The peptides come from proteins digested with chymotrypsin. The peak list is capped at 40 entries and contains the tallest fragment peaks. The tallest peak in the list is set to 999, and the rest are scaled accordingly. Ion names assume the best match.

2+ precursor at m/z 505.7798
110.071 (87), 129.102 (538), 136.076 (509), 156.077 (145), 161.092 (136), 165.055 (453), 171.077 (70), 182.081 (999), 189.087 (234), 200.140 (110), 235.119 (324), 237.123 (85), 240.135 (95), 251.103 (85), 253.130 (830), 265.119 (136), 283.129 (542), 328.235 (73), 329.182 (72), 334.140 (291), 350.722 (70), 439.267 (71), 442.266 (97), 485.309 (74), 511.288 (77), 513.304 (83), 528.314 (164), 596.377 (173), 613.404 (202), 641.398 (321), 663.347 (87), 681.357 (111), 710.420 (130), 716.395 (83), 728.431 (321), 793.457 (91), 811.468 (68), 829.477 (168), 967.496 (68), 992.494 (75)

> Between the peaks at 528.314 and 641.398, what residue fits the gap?
The interval measures 113.084 and matches leucine or isoleucine (L/I), residue mass 113.084.

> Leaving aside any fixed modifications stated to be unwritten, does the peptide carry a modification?
Modifications to report: none.

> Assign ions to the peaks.
y(1) 182.081 | y(2) 283.129 | b(2) 200.140 | b(3) 328.235 | b(5) 528.314 | b(6) 641.398 | b(7) 728.431 | b(8) 829.477 | y(2)-H2O 265.119 | b(4)-H2O 439.267 | b(5)-NH3 511.288 | b(7)-H2O 710.420 | b(8)-H2O 811.468 | a(6) 613.404 | internal-ST-CO 161.092 | internal-ST-H2O 171.077 | internal-ST 189.087 | internal-AKE 329.182 | internal-KEAL 442.266 | Y immonium 136.076

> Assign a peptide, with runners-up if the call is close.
{"KAKEALSTY": "almost certain"}

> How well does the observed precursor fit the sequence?
Against the calculated m/z of 505.7795, the error is +0.6 ppm.

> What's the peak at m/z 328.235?
m/z 328.235 corresponds to b(3), i.e. the first 3 residues (KAK), charge 1+.

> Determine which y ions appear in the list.
y1 and y2.